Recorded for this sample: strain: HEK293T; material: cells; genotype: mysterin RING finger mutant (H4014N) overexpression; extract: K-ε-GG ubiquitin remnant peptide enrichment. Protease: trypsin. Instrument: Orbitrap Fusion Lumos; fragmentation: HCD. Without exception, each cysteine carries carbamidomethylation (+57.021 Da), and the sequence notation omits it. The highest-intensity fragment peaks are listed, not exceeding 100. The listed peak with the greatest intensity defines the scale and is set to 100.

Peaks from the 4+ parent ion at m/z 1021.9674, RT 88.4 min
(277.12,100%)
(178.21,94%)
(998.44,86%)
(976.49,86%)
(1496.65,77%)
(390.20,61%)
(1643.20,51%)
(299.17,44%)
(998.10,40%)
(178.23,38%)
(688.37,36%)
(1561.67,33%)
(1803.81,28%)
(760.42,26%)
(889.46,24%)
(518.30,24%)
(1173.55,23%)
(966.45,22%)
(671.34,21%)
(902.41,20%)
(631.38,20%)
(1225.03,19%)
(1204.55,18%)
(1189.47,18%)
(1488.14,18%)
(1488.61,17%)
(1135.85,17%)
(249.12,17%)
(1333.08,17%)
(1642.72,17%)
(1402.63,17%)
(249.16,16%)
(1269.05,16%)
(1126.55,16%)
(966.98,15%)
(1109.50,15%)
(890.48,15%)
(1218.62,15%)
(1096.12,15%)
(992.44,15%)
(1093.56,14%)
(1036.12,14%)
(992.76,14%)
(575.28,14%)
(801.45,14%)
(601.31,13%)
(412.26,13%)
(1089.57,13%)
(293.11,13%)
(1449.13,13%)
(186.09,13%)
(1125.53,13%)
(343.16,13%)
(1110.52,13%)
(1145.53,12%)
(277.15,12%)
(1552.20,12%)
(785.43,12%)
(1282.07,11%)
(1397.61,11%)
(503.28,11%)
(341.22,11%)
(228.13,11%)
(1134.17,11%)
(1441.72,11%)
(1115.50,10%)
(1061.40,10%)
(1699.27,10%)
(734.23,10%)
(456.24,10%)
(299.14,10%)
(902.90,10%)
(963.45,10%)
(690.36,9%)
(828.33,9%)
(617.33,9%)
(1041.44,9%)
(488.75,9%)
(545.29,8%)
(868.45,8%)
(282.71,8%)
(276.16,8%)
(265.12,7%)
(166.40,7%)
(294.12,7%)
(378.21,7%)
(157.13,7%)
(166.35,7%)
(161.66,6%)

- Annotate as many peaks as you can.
  276.16 y2+ +EK | 518.30 y3+ +K[GG] | 631.38 y4+ +L | 760.42 y5+ +E | 889.46 y6+ +E | 976.49 y7+ +S | 488.75 y7++ | 1089.57 y8+ +I | 545.29 y8++ | 1218.62 y9+ +E | 1803.81 y14+ | 902.41 y14++ | 966.45 y15++ +K | 1333.08 y20++ | 1397.61 y21++ +E | 1496.65 y23++ +PT | 998.10 y23+++ | 1642.72 y25++ +YE | 1699.27 y26++ +I | 277.12 b2+ +FE | 390.20 b3+ +I | 503.28 b4+ +I | 617.33 b5+ +N | 688.37 b6+ +A | 801.45 b7+ +I | 1093.56 b9+ +YE | 601.31 y9-NH3++ | 1115.50 y17-NH3++ | 1488.14 y23-NH3++ | 671.34 b6-NH3+ | 249.12 a2+ | 186.09 int(NA) | 228.13 int(IN) | 249.16 int(IY-CO) | 265.12 int(YE-CO) | 277.15 int(IY) | 293.11 int(YE) | 299.17 int(INA) | 341.22 int(IIN) | 412.26 int(IINA) | 998.44 y23+++ isotope

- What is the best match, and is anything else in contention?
  FEIINAIYEPTEEECEWKPDEEDEISEELK[GG]EK
Estimated confidence: confident
Other contenders: none close

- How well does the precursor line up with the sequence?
  With a calculated m/z of 1021.9649, the error comes to +2.4 ppm.